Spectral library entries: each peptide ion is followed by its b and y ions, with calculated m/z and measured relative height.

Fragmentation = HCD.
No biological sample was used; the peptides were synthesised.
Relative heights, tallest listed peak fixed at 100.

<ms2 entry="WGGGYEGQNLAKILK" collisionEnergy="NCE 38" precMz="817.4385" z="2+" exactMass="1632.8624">
<x>147.1128 244.1080 260.1969 301.1295 358.1510 373.2809 501.3759 521.2143 572.4130 650.2569 685.4971 707.2784 724.3988 799.5400 835.3369 984.6201 1113.6626 1374.6801 1390.7689 1447.7904</x>
<i>89.1 32.7 100.0 29.2 29.4 46.2 64.4 21.3 48.9 12.7 21.6 4.7 6.2 28.1 4.7 65.8 35.3 6.5 6.8 18.4</i>
<annotation>"y1" "b2" "y2" "b3" "b4" "y3" "y4" "b5" "y5" "b6" "y6" "b7" "y14++" "y7" "b8" "y9" "y10" "b13" "y13" "y14"</annotation>
</ms2>

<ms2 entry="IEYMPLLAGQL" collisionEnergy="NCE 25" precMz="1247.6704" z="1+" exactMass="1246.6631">
<x>388.2191 406.1973 501.3031 537.2377 634.2905 711.4399 747.3746 842.4804 860.4586 931.4957 988.5172 1005.5438 1116.5758</x>
<i>1.9 12.3 6.6 8.6 8.6 100.0 27.7 16.6 36.1 42.6 15.9 11.5 23.7</i>
<annotation>"y4" "b3" "y5" "b4" "b5" "y7" "b6" "y8" "b7" "b8" "b9" "y9" "b10"</annotation>
</ms2>

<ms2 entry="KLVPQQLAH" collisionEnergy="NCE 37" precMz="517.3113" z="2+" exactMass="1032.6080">
<x>156.0768 227.1139 242.1863 340.1979 341.2547 347.1876 468.2565 596.3151 693.3679 792.4363 807.5087 878.5458 905.5203</x>
<i>100.0 26.3 12.3 11.2 30.5 13.7 13.7 7.0 72.2 16.8 3.1 3.2 2.8</i>
<annotation>"y1" "y2" "b2" "y3" "b3" "y6++" "y4" "y5" "y6" "y7" "b7" "b8" "y8"</annotation>
</ms2>

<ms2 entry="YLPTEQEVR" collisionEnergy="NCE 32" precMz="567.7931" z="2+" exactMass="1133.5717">
<x>175.1190 266.1479 274.1874 277.1547 330.6692 374.2074 381.1931 403.2299 429.7194 475.2551 486.2614 531.2885 660.3311 761.3788 858.4316 971.5156</x>
<i>5.6 0.1 11.7 9.6 0.2 0.1 1.3 3.3 100.0 0.1 1.9 10.9 19.9 27.7 67.6 0.6</i>
<annotation>"y1" "y4++" "y2" "b2" "y5++" "b3" "y6++" "y3" "y7++" "b4" "y8++" "y4" "y5" "y6" "y7" "y8"</annotation>
</ms2>